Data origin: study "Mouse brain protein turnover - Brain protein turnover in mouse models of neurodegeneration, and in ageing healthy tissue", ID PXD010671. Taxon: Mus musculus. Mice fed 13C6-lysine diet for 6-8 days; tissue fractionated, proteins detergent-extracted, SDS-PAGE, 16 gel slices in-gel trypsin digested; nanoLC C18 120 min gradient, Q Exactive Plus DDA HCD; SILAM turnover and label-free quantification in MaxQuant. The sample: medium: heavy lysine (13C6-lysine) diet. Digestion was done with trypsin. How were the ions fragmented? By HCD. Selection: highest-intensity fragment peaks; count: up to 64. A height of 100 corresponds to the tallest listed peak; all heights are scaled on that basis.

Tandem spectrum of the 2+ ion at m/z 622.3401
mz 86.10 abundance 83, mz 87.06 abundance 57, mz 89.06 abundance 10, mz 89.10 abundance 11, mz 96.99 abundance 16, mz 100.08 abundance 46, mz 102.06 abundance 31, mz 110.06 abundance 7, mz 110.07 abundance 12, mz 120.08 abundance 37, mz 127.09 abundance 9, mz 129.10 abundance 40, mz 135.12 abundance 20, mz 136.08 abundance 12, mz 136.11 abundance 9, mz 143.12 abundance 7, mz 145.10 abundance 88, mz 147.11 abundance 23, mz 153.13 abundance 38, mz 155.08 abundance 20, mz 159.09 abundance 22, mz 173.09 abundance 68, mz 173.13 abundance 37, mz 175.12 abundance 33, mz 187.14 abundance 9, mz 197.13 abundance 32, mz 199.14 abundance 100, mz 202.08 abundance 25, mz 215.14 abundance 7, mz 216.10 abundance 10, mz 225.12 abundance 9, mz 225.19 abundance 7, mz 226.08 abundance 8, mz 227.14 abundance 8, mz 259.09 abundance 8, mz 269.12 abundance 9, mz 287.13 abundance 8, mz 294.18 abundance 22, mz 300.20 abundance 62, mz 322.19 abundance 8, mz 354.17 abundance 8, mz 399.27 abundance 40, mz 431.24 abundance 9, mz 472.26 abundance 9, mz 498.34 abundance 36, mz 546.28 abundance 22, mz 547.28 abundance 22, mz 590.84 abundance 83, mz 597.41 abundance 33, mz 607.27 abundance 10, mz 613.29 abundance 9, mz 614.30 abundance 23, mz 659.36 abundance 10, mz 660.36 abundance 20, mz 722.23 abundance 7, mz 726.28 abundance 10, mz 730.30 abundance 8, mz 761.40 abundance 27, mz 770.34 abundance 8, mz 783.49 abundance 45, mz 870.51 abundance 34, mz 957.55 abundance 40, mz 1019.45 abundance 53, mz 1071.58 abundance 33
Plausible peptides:
  ATNSSWVVVFK(+6) - very high, 99%
PTMs: a heavy SILAC label on K11
Calculated mass: 1242.6704 Da
Precursor error: -3.8 ppm
Backbone bonds with an ion: 9 of 10
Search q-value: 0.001
Protein's organism: Mus musculus
Observed mass: 1242.666 Da
Order taken from the database: A1-T2
Peaks accounted for:
mz 86.10 abundance 83 assignment ?, mz 87.06 abundance 57 assignment imm(N), mz 89.06 abundance 10 assignment ?, mz 89.10 abundance 11 assignment ?, mz 96.99 abundance 16 assignment ?, mz 100.08 abundance 46 assignment ?, mz 102.06 abundance 31 assignment ?, mz 110.06 abundance 7 assignment ?, mz 110.07 abundance 12 assignment ?, mz 120.08 abundance 37 assignment imm(F), mz 127.09 abundance 9 assignment ?, mz 129.10 abundance 40 assignment ?, mz 135.12 abundance 20 assignment y1-18, mz 136.08 abundance 12 assignment ?, mz 136.11 abundance 9 assignment y1-17, mz 143.12 abundance 7 assignment ?, mz 145.10 abundance 88 assignment a2, mz 147.11 abundance 23 assignment ?, mz 153.13 abundance 38 assignment y1, mz 155.08 abundance 20 assignment b2-18, mz 159.09 abundance 22 assignment imm(W), mz 173.09 abundance 68 assignment b2, mz 173.13 abundance 37 assignment ?, mz 175.12 abundance 33 assignment ?, mz 187.14 abundance 9 assignment ?, mz 197.13 abundance 32 assignment ?, mz 199.14 abundance 100 assignment ?, mz 202.08 abundance 25 assignment ?, mz 215.14 abundance 7 assignment ?, mz 216.10 abundance 10 assignment ?, mz 225.12 abundance 9 assignment ?, mz 225.19 abundance 7 assignment ?, mz 226.08 abundance 8 assignment ?, mz 227.14 abundance 8 assignment ?, mz 259.09 abundance 8 assignment ?, mz 269.12 abundance 9 assignment b3-18, mz 287.13 abundance 8 assignment b3, mz 294.18 abundance 22 assignment ?, mz 300.20 abundance 62 assignment y2, mz 322.19 abundance 8 assignment ?, mz 354.17 abundance 8 assignment ?, mz 399.27 abundance 40 assignment y3, mz 431.24 abundance 9 assignment ?, mz 472.26 abundance 9 assignment internal SWVV, mz 498.34 abundance 36 assignment y4, mz 546.28 abundance 22 assignment ?, mz 547.28 abundance 22 assignment ?, mz 590.84 abundance 83 assignment ?, mz 597.41 abundance 33 assignment y5, mz 607.27 abundance 10 assignment ?, mz 613.29 abundance 9 assignment ?, mz 614.30 abundance 23 assignment ?, mz 659.36 abundance 10 assignment ?, mz 660.36 abundance 20 assignment ?, mz 722.23 abundance 7 assignment ?, mz 726.28 abundance 10 assignment ?, mz 730.30 abundance 8 assignment ?, mz 761.40 abundance 27 assignment ?, mz 770.34 abundance 8 assignment ?, mz 783.49 abundance 45 assignment y6, mz 870.51 abundance 34 assignment y7, mz 957.55 abundance 40 assignment y8, mz 1019.45 abundance 53 assignment ?, mz 1071.58 abundance 33 assignment y9